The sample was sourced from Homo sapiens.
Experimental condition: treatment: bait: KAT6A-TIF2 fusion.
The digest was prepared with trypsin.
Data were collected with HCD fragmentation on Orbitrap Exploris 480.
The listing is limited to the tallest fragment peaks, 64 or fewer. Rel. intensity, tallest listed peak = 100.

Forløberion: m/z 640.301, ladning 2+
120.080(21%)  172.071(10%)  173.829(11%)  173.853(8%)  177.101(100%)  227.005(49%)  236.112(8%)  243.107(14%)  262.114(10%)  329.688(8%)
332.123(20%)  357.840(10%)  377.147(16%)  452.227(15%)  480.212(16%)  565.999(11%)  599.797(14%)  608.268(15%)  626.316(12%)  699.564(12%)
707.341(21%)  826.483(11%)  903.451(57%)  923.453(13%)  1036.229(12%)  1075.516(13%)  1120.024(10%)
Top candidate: FNDPVVQADM[+15.9949]K
How sure: 0.99
Mods: oxidation on M10; Chemical formula: C55H86N14O19S; Calculated monoisotopic mass: 1278.5914 Da; Bonds covered: 5 of 10; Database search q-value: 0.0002; Protein: Heat shock 70 kDa protein 1-like (HSPA1L, P34931); Order taken from the database: F1-N2, P4-V5, A8-K11
Peaks accounted for:
ion	m/z
y8	903.451
y6	707.341
imm F	120.080
b3	377.147
y4	480.212
y5	608.268
y8 2+	452.227
b2	262.114